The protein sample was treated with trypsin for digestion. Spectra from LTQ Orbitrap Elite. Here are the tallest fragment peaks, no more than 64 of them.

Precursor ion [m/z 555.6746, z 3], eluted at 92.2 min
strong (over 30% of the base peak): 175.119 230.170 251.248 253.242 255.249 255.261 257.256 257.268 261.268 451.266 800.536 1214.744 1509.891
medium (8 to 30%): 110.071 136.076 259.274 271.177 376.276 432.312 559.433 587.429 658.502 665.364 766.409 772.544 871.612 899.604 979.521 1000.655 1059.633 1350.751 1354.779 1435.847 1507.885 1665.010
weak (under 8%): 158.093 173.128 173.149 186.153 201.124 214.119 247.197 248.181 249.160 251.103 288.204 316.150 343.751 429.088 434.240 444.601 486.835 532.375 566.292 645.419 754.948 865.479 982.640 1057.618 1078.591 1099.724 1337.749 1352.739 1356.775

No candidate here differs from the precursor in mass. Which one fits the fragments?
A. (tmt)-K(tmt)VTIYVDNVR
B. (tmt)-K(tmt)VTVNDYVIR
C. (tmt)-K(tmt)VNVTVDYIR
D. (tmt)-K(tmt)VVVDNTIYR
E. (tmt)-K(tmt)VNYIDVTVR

Answer: C
The counts of b and y ions that match are 5 for A, 8 for B, 16 for C, 7 for D and 7 for E.

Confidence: 99%
Interpreted peaks:
136.076: imm Y
158.093: y1-NH3
175.119: y1
230.170: cleaved tag
271.177: y2-NH3
288.204: y2
316.150: int TVD
343.751: b2^2
434.240: y3-NH3
451.266: y3
559.433: a1
566.292: y4
587.429: b1
658.502: a2
665.364: y5
766.409: y6
772.544: a3
800.536: b3
865.479: y7
871.612: a4
899.604: b4
979.521: y8
982.640: b5-H2O
1000.655: b5
1078.591: y9
1099.724: b6
1214.744: b7
1665.010: p